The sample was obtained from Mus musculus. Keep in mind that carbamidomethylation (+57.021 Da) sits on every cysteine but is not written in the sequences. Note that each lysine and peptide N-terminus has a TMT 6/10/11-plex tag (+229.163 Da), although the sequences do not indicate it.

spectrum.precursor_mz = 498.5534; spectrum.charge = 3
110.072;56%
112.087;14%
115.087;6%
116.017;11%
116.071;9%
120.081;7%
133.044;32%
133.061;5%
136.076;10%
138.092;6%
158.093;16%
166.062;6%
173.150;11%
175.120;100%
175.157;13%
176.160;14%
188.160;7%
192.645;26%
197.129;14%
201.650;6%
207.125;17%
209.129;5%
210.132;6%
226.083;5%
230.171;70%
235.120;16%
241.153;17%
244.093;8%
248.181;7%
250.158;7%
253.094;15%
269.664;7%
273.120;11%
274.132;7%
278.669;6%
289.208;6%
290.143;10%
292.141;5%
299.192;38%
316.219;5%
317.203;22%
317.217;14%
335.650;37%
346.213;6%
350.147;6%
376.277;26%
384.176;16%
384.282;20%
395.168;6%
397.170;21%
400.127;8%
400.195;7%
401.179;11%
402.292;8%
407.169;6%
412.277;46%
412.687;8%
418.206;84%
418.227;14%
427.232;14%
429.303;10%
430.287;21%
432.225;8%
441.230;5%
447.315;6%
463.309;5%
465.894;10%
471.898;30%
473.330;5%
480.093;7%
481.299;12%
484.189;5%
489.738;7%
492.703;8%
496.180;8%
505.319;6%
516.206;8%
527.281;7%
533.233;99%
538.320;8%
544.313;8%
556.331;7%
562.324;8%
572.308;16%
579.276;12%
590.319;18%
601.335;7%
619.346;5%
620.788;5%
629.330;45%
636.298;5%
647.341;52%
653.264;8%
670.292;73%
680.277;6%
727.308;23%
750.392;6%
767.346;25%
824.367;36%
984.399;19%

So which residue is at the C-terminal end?
R (arginine).

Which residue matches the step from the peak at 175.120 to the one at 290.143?
The distance between the peaks is 115.023, which fits the residue mass of aspartate (D), 115.027.

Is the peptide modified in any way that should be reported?
Yes, the peptide carries phosphorylation on S1.

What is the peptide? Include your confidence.
S[Phospho]ICGPHDQDR
Match probability: 99%
Not ruled out: none

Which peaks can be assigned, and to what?
110.072: imm(H) | 112.087: imm(R-NH3) | 133.044: imm(C(cam)) | 158.093: y1-NH3+ | 175.120: y1+ | 207.125: int(PH-CO) | 230.171: tag ion | 235.120: int(PH) | 244.093: int(DQ) | 253.094: int(HD) | 273.120: y2-NH3+ | 290.143: y2+ | 292.141: int(GPH) | 335.650: y5++ | 350.147: int(PHD) | 384.176: y6++ | 397.170: b1+ | 400.195: y3-H2O+ | 401.179: y3-NH3+ | 407.169: int(GPHD) | 412.277: b2-H3PO4+ | 412.687: y7++ | 418.206: y3+ | 432.225: b6-H3PO4++ | 465.894: prec-H3PO4+++ | 484.189: y8-NH3++ | 489.738: b7-H3PO4++ | 492.703: y8++ | 496.180: int(HDQD) | 516.206: y4-NH3+ | 533.233: y4+ | 572.308: b3-H3PO4+ | 629.330: b4-H3PO4+ | 653.264: y5-NH3+ | 670.292: b3+ | 727.308: b4+ | 767.346: y6+ | 824.367: b5+ | 984.399: y8+